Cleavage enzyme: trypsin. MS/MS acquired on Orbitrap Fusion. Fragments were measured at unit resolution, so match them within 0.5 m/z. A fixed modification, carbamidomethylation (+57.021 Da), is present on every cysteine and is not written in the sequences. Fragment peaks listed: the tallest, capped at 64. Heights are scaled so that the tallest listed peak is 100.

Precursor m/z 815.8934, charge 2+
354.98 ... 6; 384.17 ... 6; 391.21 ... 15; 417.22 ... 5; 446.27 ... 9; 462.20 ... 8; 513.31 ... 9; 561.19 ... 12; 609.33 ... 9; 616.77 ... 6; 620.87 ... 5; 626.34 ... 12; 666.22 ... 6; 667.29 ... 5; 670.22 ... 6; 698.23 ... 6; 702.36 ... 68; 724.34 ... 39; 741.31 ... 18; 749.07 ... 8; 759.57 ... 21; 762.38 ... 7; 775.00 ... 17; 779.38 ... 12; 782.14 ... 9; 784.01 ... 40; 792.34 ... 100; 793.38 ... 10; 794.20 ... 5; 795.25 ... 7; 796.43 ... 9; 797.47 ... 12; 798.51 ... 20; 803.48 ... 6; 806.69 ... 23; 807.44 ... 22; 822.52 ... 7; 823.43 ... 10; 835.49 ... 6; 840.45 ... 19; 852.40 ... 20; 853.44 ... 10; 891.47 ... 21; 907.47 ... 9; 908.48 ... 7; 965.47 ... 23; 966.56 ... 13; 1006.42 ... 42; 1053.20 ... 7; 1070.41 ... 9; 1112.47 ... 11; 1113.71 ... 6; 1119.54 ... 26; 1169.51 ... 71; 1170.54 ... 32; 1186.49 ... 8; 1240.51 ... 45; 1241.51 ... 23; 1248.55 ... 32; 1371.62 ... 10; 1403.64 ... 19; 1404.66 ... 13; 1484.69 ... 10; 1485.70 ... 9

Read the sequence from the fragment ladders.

The precursor sits at m/z 815.8934 with charge 2+, so the neutral mass is 1629.772 Da.

y ladder as read from the C-terminus, with water plus a proton (19.018) as the base:
y ion 446.27: +427.25 = unidentified residues
y ion 561.19: +114.92 = D
y ion 724.34: +163.15 = Y
y ion 852.40: +128.06 = K/Q
y ion 965.47: +113.07 = L/I
y ion 1112.47: +147.00 = a gap consistent with F, or M(+15.99)
y ion 1169.51: +57.04 = G
y ion 1240.51: +71.00 = A
y ion 1403.64: +163.13 = Y
What remains between the final y ion and the whole peptide (MH+)? 227.14 = a gap that may be A + R, or K/Q + V, or L/I + N (this step gives no order)

Starting from a proton (1.007), the b series reads from the N-terminus:
b ion 391.21: +390.20 = unidentified residues
b ion 462.20: +70.99 = A
b ion 666.22: +204.02 = a gap that may be F + G, or G + M(+15.99) (this step gives no order)
b ion 779.38: +113.16 = L/I
b ion 907.47: +128.09 = K/Q
b ion 1070.41: +162.94 = Y
b ion 1371.62: +301.21 = a gap that may be D + W (this step gives no order)
b ion 1484.69: +113.07 = L/I
Last b ion to whole peptide (MH+, less water): 128.08 = K/Q

b 1371.62 plus y 446.27 differs from the neutral mass plus two protons by 186.10 = a gap that may be W, or A + D, or E + G, or S + V (this step gives no order)

What the steps support is [227.14]YAG[147.00]L(K/Q)YD[186.10]L(K/Q); they leave the rest open. L = Leu or Ile.

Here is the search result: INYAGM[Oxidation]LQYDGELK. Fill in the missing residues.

- IN: calculated 227.127, observed 227.14
- M[Oxidation]: calculated 147.035, observed 147.00
- GE: calculated 186.064, observed 186.10
Peptide mass: 1629.771 Da (calculated).

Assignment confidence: 99%
Peak assignments:
ion	m/z
b3	391.21
y4	446.27
b4	462.20
y5	561.19
y11^2+	620.87
b6	666.22
y12^2+	702.36
y6	724.34
y13^2+	759.57
b7-NH3	762.38
b7	779.38
precursor-H2O^2+	806.69
y7-NH3	835.49
y7	852.40
y7 M+1	853.44
b8	907.47
b8 M+1	908.48
y8	965.47
y8 M+1	966.56
b9	1070.41
y9	1112.47
y10	1169.51
y10 M+1	1170.54
y11	1240.51
y11 M+1	1241.51
b12	1371.62
y12	1403.64
y12 M+1	1404.66
b13	1484.69
b13 M+1	1485.70